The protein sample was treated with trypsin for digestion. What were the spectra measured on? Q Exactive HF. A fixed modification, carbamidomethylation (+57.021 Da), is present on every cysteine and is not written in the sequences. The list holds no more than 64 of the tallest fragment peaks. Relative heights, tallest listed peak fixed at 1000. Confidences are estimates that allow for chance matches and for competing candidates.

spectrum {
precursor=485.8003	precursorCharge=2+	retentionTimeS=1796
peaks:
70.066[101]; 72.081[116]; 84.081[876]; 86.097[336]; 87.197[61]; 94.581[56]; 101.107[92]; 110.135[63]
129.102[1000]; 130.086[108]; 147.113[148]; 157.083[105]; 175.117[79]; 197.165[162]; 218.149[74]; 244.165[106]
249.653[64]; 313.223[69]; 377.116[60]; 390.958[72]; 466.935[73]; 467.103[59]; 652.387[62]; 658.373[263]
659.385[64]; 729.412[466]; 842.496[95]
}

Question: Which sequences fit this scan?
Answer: KIAPELTAK
Estimated probability: 0.99
Competing matches: nothing close

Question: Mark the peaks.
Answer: y1 = 147.113; y2 = 218.149; y6 = 658.373; y7 = 729.412; y8 = 842.496; b3 = 313.223; y1-H2O = 129.102; y1-NH3 = 130.086; a1 = 101.107; imm. P = 70.066; imm. K-NH3 = 84.081; imm. L/I = 86.097

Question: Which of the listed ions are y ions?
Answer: y1, y2, y6, y7 and y8.

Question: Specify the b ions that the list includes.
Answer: b3.